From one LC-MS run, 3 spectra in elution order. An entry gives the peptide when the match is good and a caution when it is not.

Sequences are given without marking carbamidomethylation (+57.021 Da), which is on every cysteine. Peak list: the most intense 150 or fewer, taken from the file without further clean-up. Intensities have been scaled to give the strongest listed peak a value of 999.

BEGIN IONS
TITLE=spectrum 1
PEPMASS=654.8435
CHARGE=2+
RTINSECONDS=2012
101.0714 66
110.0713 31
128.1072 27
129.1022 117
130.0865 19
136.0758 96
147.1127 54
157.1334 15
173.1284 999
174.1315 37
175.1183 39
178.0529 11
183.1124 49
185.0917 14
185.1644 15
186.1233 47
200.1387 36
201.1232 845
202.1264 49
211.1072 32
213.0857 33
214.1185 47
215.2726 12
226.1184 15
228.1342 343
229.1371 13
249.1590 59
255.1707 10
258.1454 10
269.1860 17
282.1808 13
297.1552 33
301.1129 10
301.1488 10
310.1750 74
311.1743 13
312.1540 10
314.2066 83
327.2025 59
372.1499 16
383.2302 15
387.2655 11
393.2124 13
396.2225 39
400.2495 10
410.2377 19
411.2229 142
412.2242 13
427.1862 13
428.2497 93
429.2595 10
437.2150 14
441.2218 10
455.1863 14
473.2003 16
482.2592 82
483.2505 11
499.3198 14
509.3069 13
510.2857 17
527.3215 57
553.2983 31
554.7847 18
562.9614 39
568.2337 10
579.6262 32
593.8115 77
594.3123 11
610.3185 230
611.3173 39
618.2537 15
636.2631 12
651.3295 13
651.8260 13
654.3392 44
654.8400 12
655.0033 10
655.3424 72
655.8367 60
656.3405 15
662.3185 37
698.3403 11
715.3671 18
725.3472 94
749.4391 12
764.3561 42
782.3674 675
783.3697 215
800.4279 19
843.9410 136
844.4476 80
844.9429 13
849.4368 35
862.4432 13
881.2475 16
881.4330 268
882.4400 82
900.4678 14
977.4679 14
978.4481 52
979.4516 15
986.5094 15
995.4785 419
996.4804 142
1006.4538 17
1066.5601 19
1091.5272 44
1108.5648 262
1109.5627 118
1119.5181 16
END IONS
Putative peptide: TVLNVGDGAATYK - likely
Neutral mass: 1307.672 Da
Ion assignments: 173.1284 a2; 201.1232 b2; 782.3674 y8; 995.4785 y10; 228.1342 internal LN; 881.4330 y9; 1108.5648 y11; 610.3185 y6; 783.3697 y8 13C; 411.2229 y3; 996.4804 y10 13C; 1109.5627 y11 13C; 129.1022 y1-H2O; 136.0758 imm Y; 725.3472 y7; 428.2497 b4; 314.2066 b3; 882.4400 y9 13C; 482.2592 y4; 310.1750 y2; 327.2025 internal VLN; 527.3215 b5; 147.1127 y1; 978.4481 y10-NH3; 202.1264 b2 13C; 183.1124 b2-H2O; 214.1185 internal NV; 186.1233 internal NV-CO; 1091.5272 y11-NH3; 764.3561 y8-H2O; 611.3173 y6 13C; 174.1315 a2 13C; 200.1387 internal LN-CO; 553.2983 y5; 410.2377 b4-H2O; 130.0865 y1-NH3; 554.7847 y11++; 979.4516 y10-NH3 13C; 977.4679 y10-H2O; 499.3198 a5; 393.2124 y3-H2O; 229.1371 internal LN 13C; 509.3069 b5-H2O; 412.2242 y3 13C; 654.8400 precursor++; 301.1129 internal GDGA; 301.1488 internal GAAT; 441.2218 y9++

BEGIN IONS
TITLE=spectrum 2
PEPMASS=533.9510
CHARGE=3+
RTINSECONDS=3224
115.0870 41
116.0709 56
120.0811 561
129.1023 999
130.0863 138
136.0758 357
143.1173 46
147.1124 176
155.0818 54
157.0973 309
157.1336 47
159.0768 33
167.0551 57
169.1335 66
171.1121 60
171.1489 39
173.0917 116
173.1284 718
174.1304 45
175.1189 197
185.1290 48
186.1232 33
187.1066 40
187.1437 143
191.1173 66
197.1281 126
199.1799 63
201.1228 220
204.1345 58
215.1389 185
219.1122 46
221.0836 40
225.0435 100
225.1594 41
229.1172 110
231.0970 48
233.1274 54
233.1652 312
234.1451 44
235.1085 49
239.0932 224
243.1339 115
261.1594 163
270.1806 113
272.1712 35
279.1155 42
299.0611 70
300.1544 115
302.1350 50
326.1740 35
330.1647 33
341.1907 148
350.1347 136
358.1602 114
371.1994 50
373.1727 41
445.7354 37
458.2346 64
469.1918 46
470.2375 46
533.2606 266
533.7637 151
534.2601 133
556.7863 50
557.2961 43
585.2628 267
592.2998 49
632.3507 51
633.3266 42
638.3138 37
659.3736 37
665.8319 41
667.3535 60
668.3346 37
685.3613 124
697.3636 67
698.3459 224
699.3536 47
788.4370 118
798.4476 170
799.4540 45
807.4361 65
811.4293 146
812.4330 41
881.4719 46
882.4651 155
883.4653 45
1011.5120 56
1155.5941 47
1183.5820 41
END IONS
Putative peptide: GVLFATEALLN[Deamidated]EHGK - confident
Explained intensity: 39% | Neutral mass: 1598.831 Da | Residues the ladder does not order: G1-V2
Ion assignments: 129.1023 a2; 120.0811 imm F; 157.0973 b2; 585.2628 y5; 698.3459 y6; 147.1124 y1; 882.4651 y8; 341.1907 y3; 811.4293 y7; 130.0863 y1-NH3; 358.1602 internal LN[Deamidated]E; 270.1806 b3; 204.1345 y2; 1011.5120 y9; 556.7863 y10++; 302.1350 internal ATE; 592.2998 y11++; 699.3536 y6 13C; 470.2375 y4; 883.4653 y8 13C; 812.4330 y7 13C; 373.1727 internal ATEA; 1183.5820 y11; 665.8319 y12++; 187.1066 y2-NH3; 186.1232 y2-H2O

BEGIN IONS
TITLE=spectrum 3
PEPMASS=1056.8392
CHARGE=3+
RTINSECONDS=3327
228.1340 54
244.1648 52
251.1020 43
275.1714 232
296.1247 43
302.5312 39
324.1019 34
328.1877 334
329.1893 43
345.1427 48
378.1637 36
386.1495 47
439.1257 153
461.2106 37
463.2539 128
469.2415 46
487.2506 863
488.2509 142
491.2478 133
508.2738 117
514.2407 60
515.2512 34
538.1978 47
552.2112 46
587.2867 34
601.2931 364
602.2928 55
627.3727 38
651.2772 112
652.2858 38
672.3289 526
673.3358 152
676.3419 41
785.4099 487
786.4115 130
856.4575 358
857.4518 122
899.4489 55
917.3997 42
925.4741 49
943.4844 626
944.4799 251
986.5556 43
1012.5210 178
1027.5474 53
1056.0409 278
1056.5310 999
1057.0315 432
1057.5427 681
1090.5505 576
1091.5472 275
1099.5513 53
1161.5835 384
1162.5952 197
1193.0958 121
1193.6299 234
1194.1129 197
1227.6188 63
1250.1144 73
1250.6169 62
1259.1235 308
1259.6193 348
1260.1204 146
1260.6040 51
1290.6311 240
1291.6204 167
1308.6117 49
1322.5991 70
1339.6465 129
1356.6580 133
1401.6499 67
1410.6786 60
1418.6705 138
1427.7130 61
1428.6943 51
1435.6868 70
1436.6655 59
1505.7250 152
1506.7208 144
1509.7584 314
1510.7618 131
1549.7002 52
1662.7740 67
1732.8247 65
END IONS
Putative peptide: IVDYCPAGCKGTINLSQEAFSAIANPDAGK with an M+1 precursor - probable
Explained intensity: 63% | Neutral mass: 3167.496 Da (M+1 peak) | Residues the ladder does not order: I1-D3, P6-T12, P26-D27, A28-K30
Ion assignments: 487.2506 y5; 943.4844 y10; 1090.5505 y11; 672.3289 y7; 785.4099 y8; 1161.5835 y12; 601.2931 y6; 856.4575 y9; 1259.6193 y25++ 13C; 328.1877 b3; 1259.1235 y25++; 1091.5472 y11 13C; 944.4799 y10 13C; 1290.6311 y13; 275.1714 y3; 1162.5952 y12 13C; 439.1257 internal DYC; 673.3358 y7 13C; 1505.7250 y15; 1260.1204 y25++ 13C2; 1506.7208 y15 13C; 488.2509 y5 13C; 1418.6705 y14; 491.2478 b4; 786.4115 y8 13C; 463.2539 a4; 651.2772 b5; 1250.1144 y25-H2O++; 1322.5991 b12; 1435.6868 b13; 1662.7740 b15; 1401.6499 y14-NH3; 1732.8247 y17; 1250.6169 y25-H2O++ 13C; 514.2407 internal PAGCK; 602.2928 y6 13C; 228.1340 internal IN; 1549.7002 b14; 925.4741 y10-H2O; 345.1427 internal SQE; 538.1978 internal VDYC; 386.1495 internal CPAG; 469.2415 y5-H2O; 329.1893 b3 13C; 652.2858 b5 13C; 378.1637 internal VDY; 324.1019 internal YC

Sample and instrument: Proteins were subjected to digestion with trypsin. Data were collected on Q Exactive HF.